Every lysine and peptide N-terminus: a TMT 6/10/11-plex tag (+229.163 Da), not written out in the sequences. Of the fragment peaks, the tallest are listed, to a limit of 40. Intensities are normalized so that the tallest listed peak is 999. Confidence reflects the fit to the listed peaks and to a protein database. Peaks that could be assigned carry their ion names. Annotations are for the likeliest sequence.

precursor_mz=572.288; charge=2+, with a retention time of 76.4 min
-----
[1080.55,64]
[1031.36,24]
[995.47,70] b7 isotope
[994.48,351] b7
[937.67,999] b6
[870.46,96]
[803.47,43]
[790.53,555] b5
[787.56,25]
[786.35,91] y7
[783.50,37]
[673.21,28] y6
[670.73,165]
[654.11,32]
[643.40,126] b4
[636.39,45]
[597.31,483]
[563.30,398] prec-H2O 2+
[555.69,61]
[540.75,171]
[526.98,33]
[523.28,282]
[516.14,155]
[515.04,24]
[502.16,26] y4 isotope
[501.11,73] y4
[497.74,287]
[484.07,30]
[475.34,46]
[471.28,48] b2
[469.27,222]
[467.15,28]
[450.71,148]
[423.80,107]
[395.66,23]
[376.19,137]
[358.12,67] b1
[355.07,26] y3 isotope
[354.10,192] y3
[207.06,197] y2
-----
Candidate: QLGDFFGM (prob. 0.99)
Chemical formula: C50[13C]4H79N10[15N]O14S
Calculated mass: 1142.5633 Da
Bond coverage: 6 of 7
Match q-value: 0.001
Organism: Homo sapiens
Cleavage: one end was not made by the enzyme
Residues whose order the peaks leave open: G3-D4

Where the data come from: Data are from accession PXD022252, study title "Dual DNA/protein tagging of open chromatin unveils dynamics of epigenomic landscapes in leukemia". Sample source (organism): Homo sapiens. Experimental condition: material: nuclear lysate; extract: streptavidin enrichment of biotin-tagged chromatin proteins. Digestion of the proteins employed trypsin. Spectra from LTQ Orbitrap, fragmentation method CID. Fragment masses are of low resolution, good to about 0.5 m/z.